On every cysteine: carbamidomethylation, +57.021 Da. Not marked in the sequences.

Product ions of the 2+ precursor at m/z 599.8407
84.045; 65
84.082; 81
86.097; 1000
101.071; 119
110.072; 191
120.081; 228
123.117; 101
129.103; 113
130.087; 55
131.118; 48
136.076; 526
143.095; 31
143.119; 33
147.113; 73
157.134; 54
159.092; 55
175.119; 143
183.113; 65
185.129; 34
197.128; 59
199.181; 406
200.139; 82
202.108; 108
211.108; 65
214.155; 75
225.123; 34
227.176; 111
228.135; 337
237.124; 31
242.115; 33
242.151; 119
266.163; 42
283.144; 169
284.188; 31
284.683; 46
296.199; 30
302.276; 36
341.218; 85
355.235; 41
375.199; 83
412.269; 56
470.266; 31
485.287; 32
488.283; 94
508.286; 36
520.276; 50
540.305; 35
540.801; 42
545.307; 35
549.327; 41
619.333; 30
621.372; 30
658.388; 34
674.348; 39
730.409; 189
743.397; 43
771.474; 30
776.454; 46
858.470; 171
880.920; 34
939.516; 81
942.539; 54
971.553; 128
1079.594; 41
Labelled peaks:
175.119: y1
375.199: y3
488.283: y4
730.409: y6
858.470: y7
971.553: y8
228.135: b2
341.218: b3
211.108: b2-NH3
200.139: a2
84.045: imm. E-H2O
86.097: imm. L/I
101.071: imm. Q
Shortlist:
  LNLQEIIAER (98%)
Modified residues: none | Error: -4.1 ppm | Explained intensity: 40% | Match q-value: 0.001
Looks chimeric with: IIQLSVAHLLAQAVYNIHHKK [z=4] - y1 147.113, b2 227.176, b3 355.235, y3 412.269, y4 549.327, y6 776.454, y7 939.516

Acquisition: Digest: trypsin. The spectra come from Q Exactive HF-X, and fragmentation was by HCD.